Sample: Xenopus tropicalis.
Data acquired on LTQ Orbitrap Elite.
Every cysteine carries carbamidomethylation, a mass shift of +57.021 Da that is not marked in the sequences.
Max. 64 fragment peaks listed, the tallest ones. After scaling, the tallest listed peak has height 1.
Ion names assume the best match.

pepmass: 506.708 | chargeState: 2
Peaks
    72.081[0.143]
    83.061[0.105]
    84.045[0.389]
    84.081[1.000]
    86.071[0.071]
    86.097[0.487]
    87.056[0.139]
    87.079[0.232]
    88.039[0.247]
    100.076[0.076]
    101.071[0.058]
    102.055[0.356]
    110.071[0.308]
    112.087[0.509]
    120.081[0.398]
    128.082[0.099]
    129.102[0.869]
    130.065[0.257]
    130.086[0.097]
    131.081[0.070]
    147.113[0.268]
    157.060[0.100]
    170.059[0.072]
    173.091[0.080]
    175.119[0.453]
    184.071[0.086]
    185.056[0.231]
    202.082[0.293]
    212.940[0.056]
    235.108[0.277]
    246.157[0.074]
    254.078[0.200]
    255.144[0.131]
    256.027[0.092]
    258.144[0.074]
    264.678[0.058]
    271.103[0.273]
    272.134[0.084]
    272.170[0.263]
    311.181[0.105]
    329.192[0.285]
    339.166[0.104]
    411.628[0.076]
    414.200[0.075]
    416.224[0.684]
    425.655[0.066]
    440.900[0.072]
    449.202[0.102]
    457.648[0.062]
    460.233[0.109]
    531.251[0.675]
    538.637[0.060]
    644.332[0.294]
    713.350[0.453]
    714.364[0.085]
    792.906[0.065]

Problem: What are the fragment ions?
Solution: [(175.119, "y1"), (272.170, "y2"), (416.224, "y4"), (531.251, "y5"), (644.332, "y6"), (202.082, "b2"), (255.144, "y2-NH3"), (713.350, "y7-H3PO4"), (414.200, "y8-H3PO4++"), (184.071, "b2-H2O"), (185.056, "b2-NH3"), (271.103, "b3-H3PO4"), (86.097, "L/I immonium"), (87.056, "N immonium"), (88.039, "D immonium"), (112.087, "R-NH3 immonium"), (714.364, "y7-H3PO4 isotope")]

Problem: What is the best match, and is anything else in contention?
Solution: SNS(ph)LDGSPR 0.99